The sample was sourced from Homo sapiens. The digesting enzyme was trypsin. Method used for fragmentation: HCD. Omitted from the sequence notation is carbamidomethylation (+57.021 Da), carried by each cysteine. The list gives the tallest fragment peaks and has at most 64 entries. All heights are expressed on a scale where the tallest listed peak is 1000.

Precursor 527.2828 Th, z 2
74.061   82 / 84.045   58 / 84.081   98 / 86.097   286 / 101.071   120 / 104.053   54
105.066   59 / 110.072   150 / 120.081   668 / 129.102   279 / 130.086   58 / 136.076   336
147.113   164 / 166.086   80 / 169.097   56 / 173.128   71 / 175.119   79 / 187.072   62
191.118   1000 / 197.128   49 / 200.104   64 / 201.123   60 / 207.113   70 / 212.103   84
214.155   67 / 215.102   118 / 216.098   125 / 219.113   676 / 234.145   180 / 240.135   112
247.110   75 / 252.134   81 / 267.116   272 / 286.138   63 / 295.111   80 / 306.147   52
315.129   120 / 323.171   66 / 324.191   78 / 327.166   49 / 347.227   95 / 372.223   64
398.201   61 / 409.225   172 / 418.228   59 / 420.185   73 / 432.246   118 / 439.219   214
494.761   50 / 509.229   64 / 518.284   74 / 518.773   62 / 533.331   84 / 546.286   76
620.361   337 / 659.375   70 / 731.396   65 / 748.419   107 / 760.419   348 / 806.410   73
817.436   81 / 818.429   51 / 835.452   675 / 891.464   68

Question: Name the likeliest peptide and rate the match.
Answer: {"AFSQSSVLSK": "99%"}

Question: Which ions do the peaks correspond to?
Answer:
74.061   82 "unassigned" / 84.045   58 "immonium Q-NH3" / 84.081   98 "immonium K-NH3" / 86.097   286 "immonium L/I" / 101.071   120 "immonium Q" / 104.053   54 "unassigned"
105.066   59 "unassigned" / 110.072   150 "unassigned" / 120.081   668 "immonium F" / 129.102   279 "y1-H2O" / 130.086   58 "y1-NH3" / 136.076   336 "unassigned"
147.113   164 "y1" / 166.086   80 "unassigned" / 169.097   56 "unassigned" / 173.128   71 "LS-CO internal" / 175.119   79 "unassigned" / 187.072   62 "unassigned"
191.118   1000 "a2" / 197.128   49 "unassigned" / 200.104   64 "unassigned" / 201.123   60 "LS internal" / 207.113   70 "unassigned" / 212.103   84 "unassigned"
214.155   67 "unassigned" / 215.102   118 "unassigned" / 216.098   125 "SQ internal" / 219.113   676 "b2" / 234.145   180 "y2" / 240.135   112 "unassigned"
247.110   75 "unassigned" / 252.134   81 "unassigned" / 267.116   272 "unassigned" / 286.138   63 "unassigned" / 295.111   80 "unassigned" / 306.147   52 "b3"
315.129   120 "unassigned" / 323.171   66 "unassigned" / 324.191   78 "unassigned" / 327.166   49 "unassigned" / 347.227   95 "y3" / 372.223   64 "unassigned"
398.201   61 "unassigned" / 409.225   172 "y8-H2O^2+" / 418.228   59 "y8^2+" / 420.185   73 "unassigned" / 432.246   118 "unassigned" / 439.219   214 "unassigned"
494.761   50 "unassigned" / 509.229   64 "unassigned" / 518.284   74 "unassigned" / 518.773   62 "precursor-NH3^2+" / 533.331   84 "y5" / 546.286   76 "unassigned"
620.361   337 "y6" / 659.375   70 "unassigned" / 731.396   65 "y7-NH3" / 748.419   107 "y7" / 760.419   348 "unassigned" / 806.410   73 "unassigned"
817.436   81 "y8-H2O" / 818.429   51 "y8-NH3" / 835.452   675 "y8" / 891.464   68 "unassigned"

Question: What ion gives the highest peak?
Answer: At m/z 191.118 the ion is a2, which denotes the first 2 residues (AF), charge 1+, minus CO.